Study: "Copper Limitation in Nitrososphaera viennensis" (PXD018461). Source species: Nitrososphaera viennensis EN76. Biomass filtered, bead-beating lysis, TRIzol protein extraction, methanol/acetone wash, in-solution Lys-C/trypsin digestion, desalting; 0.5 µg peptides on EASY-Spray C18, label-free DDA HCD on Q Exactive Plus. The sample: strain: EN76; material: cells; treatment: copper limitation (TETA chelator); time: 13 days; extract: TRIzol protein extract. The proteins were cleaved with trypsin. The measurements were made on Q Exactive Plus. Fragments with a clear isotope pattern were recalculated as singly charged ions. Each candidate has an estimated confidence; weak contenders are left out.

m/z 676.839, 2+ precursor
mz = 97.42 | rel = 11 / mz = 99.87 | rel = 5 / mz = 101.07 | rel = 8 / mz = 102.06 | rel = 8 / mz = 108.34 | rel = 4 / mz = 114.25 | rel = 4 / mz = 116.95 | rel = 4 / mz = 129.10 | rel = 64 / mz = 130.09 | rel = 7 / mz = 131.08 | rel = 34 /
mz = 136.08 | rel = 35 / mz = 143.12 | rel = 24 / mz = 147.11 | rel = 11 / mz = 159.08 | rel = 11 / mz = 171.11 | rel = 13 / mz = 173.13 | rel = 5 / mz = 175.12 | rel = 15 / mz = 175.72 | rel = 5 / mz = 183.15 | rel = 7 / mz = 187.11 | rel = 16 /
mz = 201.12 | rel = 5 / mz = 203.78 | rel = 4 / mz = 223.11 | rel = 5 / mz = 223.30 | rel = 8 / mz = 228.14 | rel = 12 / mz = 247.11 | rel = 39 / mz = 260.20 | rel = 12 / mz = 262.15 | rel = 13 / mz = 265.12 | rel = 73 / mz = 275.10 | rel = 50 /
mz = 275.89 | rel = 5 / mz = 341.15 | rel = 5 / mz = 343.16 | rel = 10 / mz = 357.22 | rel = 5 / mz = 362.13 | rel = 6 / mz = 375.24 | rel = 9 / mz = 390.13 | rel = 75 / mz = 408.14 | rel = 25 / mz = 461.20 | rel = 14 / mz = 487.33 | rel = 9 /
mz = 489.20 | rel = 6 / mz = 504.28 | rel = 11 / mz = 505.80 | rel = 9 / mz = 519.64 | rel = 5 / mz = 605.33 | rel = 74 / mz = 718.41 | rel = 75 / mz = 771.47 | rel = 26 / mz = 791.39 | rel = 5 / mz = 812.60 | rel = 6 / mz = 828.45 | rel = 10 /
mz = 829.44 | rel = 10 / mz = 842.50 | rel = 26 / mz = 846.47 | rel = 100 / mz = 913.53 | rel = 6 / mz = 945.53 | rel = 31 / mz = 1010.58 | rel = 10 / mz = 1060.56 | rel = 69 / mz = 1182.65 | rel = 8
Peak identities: {"101.07": "imm Q", "102.06": "a1", "136.08": "imm Y", "173.13": "int IS-CO", "175.12": "y1", "201.12": "int IS", "228.14": "int VQ", "262.15": "y2", "265.12": "a2", "275.10": "b2-H2O", "343.16": "int DVQ", "357.22": "y3-H2O", "375.24": "y3", "390.13": "b3-H2O", "408.14": "b3", "489.20": "b4-H2O", "504.28": "y4", "605.33": "y5", "718.41": "y6", "828.45": "y7-H2O", "829.44": "y7-NH3", "846.47": "y7", "945.53": "y8", "1060.56": "y9"}
Peptide candidates:
  EYDVQITEISR	confident, 99%
Mods: none | Formula: C58H93N15O22 | Monoisotopic mass: 1351.6620 Da | Backbone bonds with an ion: 9 of 10 | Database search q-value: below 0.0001 | Protein match: TRAM domain-containing protein (NVIE_003690, A0A060HGU0) | Location: 24-34 | Species: Nitrososphaera viennensis | Measured neutral mass: 1351.663 Da